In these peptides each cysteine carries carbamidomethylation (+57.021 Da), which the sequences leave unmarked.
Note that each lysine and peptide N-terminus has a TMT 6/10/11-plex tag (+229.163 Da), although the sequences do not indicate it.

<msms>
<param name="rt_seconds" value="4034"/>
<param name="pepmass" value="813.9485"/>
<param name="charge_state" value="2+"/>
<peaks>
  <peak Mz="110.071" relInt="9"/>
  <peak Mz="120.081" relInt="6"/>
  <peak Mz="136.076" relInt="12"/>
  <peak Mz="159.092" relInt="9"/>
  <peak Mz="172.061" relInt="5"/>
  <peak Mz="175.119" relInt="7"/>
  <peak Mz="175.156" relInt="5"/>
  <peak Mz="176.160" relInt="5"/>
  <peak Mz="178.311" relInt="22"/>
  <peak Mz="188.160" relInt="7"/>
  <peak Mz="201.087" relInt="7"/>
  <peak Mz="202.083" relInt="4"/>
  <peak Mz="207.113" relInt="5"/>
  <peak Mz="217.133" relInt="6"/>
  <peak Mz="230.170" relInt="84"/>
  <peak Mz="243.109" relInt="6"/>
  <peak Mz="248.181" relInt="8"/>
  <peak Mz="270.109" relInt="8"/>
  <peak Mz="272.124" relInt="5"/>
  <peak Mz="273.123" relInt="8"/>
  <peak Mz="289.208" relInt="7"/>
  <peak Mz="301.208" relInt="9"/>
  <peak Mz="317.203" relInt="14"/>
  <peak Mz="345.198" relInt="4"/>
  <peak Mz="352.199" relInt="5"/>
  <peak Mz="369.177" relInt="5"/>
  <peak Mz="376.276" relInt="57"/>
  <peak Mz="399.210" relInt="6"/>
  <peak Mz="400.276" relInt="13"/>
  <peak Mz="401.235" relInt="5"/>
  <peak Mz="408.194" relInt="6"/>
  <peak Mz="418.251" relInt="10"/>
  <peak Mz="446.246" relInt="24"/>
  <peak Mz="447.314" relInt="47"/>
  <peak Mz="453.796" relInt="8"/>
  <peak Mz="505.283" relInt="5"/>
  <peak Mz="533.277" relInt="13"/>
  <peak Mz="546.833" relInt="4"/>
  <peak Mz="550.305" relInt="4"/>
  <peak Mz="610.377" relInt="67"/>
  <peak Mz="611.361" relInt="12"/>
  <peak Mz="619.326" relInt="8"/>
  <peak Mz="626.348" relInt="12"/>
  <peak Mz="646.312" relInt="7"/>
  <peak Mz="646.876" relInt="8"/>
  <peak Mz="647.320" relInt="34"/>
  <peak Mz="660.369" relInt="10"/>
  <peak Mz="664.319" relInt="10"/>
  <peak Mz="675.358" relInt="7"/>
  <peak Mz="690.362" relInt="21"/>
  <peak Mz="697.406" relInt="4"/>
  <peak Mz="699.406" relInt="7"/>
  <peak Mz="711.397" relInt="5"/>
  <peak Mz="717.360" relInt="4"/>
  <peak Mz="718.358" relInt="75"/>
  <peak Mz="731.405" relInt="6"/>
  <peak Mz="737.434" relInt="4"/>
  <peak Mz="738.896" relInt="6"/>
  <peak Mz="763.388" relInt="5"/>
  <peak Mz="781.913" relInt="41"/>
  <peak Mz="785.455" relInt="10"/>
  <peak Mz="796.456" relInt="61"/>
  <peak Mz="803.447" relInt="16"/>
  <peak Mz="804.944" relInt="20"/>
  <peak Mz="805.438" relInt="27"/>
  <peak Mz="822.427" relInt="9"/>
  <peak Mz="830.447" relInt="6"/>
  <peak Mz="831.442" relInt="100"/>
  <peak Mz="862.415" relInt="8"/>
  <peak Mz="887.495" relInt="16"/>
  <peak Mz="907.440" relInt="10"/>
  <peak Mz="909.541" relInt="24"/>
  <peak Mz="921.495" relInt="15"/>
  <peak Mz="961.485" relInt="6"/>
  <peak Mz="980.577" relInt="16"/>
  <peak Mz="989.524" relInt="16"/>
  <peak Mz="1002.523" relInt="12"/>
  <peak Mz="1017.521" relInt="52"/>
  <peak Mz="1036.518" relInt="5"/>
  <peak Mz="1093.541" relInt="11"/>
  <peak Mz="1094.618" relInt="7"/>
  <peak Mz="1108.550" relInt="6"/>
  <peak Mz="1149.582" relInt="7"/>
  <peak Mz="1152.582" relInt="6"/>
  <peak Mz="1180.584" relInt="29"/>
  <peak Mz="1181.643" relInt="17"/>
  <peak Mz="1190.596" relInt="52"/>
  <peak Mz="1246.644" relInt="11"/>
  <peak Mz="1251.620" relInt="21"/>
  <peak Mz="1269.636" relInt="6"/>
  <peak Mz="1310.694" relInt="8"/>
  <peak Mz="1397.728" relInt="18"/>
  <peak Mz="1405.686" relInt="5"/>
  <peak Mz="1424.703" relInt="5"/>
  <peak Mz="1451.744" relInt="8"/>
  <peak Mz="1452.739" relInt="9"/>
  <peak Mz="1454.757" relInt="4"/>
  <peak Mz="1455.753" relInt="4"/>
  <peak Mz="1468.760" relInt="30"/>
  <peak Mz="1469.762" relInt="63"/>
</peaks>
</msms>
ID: SESNALWYAK - 99%
Calculated monoisotopic mass: 1625.8819 Da | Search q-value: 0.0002 | Observed mass: 1625.882 Da
Ions assigned:
831.442: b6
230.170: tag ion
718.358: b5
610.377: y3
796.456: y4
376.276: y1
1017.521: b7
447.314: y2
647.320: b4
1180.584: b8
805.438: p-NH3^2
446.246: b2
909.541: y5
690.362: a5
1251.620: b9
804.944: p-H2O^2
1181.643: y8
803.447: a6
980.577: y6
989.524: a7
317.203: b1
533.277: b3
136.076: immonium Y
418.251: a2
159.092: immonium W
619.326: a4
1310.694: y9
1094.618: y7
289.208: a1
1152.582: a8
505.283: a3
202.083: SN internal

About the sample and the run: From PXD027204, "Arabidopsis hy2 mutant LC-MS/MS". The sample comes from Arabidopsis thaliana. The sample: strain: Col-4; material: seedlings; genotype: wild type; medium: half-strength Murashige and Skoog, 1% sucrose, agar; fraction: 5. The digestion used trypsin. Instrument: Orbitrap Fusion Lumos; fragmentation: HCD.